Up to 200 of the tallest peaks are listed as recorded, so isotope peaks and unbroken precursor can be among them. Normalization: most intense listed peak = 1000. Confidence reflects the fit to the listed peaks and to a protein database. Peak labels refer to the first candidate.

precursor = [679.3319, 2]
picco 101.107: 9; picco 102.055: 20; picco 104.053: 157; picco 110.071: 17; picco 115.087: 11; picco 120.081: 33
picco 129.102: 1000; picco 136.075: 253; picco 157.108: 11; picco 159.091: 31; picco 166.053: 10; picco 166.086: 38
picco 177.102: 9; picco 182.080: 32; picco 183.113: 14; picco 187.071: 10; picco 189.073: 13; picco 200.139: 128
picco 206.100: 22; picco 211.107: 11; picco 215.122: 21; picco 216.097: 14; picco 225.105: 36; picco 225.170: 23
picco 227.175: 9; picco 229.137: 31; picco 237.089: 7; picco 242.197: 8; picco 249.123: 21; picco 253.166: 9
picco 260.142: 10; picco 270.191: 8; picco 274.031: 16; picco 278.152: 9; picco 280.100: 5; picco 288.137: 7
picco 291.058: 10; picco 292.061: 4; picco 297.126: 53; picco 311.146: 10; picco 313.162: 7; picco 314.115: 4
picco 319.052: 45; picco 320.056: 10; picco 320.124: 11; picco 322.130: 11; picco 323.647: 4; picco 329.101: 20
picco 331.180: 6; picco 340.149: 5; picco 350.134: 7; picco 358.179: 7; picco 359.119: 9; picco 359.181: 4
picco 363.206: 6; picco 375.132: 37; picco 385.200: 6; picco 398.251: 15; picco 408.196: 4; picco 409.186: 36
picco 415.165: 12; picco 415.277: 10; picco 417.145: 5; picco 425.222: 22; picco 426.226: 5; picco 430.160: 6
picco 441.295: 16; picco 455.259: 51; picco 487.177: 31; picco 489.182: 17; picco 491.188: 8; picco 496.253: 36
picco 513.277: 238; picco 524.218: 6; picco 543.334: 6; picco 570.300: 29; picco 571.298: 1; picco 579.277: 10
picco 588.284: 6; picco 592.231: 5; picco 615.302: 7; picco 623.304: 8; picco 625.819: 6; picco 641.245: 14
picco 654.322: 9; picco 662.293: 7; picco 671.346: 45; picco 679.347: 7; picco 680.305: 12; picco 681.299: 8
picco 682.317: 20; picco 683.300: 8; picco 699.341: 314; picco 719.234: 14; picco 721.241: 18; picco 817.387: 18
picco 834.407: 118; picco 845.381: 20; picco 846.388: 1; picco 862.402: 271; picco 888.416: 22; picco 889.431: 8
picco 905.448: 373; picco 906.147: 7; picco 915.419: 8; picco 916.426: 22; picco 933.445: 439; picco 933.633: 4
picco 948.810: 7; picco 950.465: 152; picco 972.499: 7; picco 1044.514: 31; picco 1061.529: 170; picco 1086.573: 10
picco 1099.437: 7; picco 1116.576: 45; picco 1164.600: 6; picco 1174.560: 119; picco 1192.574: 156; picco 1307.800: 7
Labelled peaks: y1 166.086 | y2 297.126 | y3 425.222 | y4 496.253 | y7 845.381 | b2 270.191 | b3 398.251 | b4 513.277 | b5 570.300 | b6 699.341 | b7 862.402 | b8 933.445 | b9 1061.529 | b10 1192.574 | y3-NH3 408.196 | b2-NH3 253.166 | b6-NH3 682.317 | b8-H2O 915.419 | b8-NH3 916.426 | b9-NH3 1044.514 | b10-H2O 1174.560 | b10-NH3++ 588.284 | a2 242.197 | a6 671.346 | a7 834.407 | a8 905.448 | internal GE 187.071 | internal AK 200.139 | internal KM 260.142 | internal AKM 331.180 | internal GEY 350.134 | immonium K 101.107 | immonium E 102.055 | immonium M 104.053 | immonium F 120.081 | immonium Y 136.075 | y3 isotope 426.226 | y7 isotope 846.388
Candidates, best first:
1) RIQDGEYAKMF 99%
Modified residues: none | Elemental formula: C60H92N16O18S | Precursor error: -0.3 ppm | Explained intensity: 59% | Bond coverage: 9 of 10 | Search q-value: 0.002 | Residues whose order the peaks leave open: R1-I2

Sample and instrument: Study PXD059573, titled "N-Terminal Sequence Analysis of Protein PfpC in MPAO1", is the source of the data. Sample from Pseudomonas aeruginosa PAO1. A Coomassie-stained gel band of the protein PfpC from Pseudomonas aeruginosa MPAO1 was digested in-gel and analysed by LC-MS/MS. The aim was to map its N-terminal sequence and detect its degradation. Experimental condition: strain: MPAO1; extract: in-gel protease digest. Enzymatic digestion was performed using chymotrypsin. The mass spectrometer used for acquisition was Q Exactive HF.